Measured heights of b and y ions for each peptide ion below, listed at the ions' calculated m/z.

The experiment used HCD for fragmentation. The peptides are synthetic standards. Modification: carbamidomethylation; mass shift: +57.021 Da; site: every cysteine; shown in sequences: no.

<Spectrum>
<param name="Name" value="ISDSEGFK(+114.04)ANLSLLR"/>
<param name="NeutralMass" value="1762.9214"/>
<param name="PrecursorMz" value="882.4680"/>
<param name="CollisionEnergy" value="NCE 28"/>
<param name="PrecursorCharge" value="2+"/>
<mass>175.119 201.123 288.203 316.150 401.287 403.182 488.319 514.814 532.225 588.348 589.246 601.403 616.859 681.380 715.446 724.896 736.315 782.410 786.483 825.926 978.453 1028.621 1049.490 1163.533 1175.690 1232.711 1276.617 1361.754 1363.649 1448.786 1476.733 1563.812 1589.817 1650.845</mass>
<I>21 7 13 8 14 8 41 5 11 6 7 19 14 11 51 33 9 32 100 71 26 78 13 7 29 97 13 18 5 9 3 5 4 4</I>
<label>"y(1)" "b(2)" "y(2)" "b(3)" "y(3)" "b(4)" "y(4)" "y(8) 2+" "b(5)" "y(9) 2+" "b(6)" "y(5)" "y(10) 2+" "y(11) 2+" "y(6)" "y(12) 2+" "b(7)" "y(13) 2+" "y(7)" "y(14) 2+" "b(8)" "y(8)" "b(9)" "b(10)" "y(9)" "y(10)" "b(11)" "y(11)" "b(12)" "y(12)" "b(13)" "y(13)" "b(14)" "y(14)"</label>
</Spectrum>

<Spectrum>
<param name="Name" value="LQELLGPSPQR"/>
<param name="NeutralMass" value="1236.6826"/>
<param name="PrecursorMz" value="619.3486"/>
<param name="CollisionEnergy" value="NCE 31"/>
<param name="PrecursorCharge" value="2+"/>
<mass>175.119 242.150 292.661 371.193 377.714 400.230 434.256 484.277 584.315 597.361 641.337 654.382 754.421 867.505 996.547 1124.606</mass>
<I>10 43 1 40 2 8 1 16 44 3 100 1 53 28 60 2</I>
<label>"y(1)" "b(2)" "y(5) 2+" "b(3)" "y(7) 2+" "y(3)" "y(8) 2+" "b(4)" "y(5)" "b(5)" "y(6)" "b(6)" "y(7)" "y(8)" "y(9)" "y(10)"</label>
</Spectrum>

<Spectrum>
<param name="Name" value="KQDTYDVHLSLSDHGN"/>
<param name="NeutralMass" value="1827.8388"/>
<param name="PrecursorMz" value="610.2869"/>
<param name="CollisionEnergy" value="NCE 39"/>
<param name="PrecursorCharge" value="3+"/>
<mass>133.061 190.082 257.161 327.141 372.188 442.168 490.233 494.230 529.200 539.767 636.299 642.284 729.316 751.326 751.860 842.400 850.394 979.459</mass>
<I>13 20 20 100 20 20 27 33 33 7 13 20 80 47 7 47 47 20</I>
<label>"y(1)" "y(2)" "b(2)" "y(3)" "b(3)" "y(4)" "y(9) 2+" "b(8) 2+" "y(5)" "y(10) 2+" "b(5)" "y(6)" "y(7)" "b(6)" "b(13) 2+" "y(8)" "b(7)" "y(9)"</label>
</Spectrum>

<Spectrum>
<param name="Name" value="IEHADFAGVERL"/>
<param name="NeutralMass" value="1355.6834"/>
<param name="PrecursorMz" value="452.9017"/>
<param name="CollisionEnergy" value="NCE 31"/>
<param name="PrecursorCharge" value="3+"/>
<mass>132.102 258.661 283.632 288.203 380.193 417.246 451.230 516.314 557.786 566.257 573.336 644.373 713.325 784.362 791.441 841.384</mass>
<I>2 3 4 10 9 44 5 16 1 30 100 12 21 2 2 5</I>
<label>"y(1)" "y(4) 2+" "b(5) 2+" "y(2)" "b(3)" "y(3)" "b(4)" "y(4)" "y(10) 2+" "b(5)" "y(5)" "y(6)" "b(6)" "b(7)" "y(7)" "b(8)"</label>
</Spectrum>

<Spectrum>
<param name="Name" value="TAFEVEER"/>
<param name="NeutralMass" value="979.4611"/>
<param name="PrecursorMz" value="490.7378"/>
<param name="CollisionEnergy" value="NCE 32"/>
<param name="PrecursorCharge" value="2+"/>
<mass>173.092 175.119 304.162 320.160 433.204 532.273 661.315 808.384 879.421</mass>
<I>37 29 24 6 18 62 62 100 13</I>
<label>"b(2)" "y(1)" "y(2)" "b(3)" "y(3)" "y(4)" "y(5)" "y(6)" "y(7)"</label>
</Spectrum>

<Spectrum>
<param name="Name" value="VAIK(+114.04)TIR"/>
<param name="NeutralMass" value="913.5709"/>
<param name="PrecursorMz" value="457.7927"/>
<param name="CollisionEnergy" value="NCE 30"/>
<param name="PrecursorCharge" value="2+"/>
<mass>171.113 175.119 284.197 288.203 316.198 372.740 389.251 408.259 526.335 627.382 631.389 744.473 815.510</mass>
<I>39 26 3 9 8 70 44 34 2 2 100 95 62</I>
<label>"b(2)" "y(1)" "b(3)" "y(2)" "y(4) 2+" "y(5) 2+" "y(3)" "y(6) 2+" "b(4)" "b(5)" "y(4)" "y(5)" "y(6)"</label>
</Spectrum>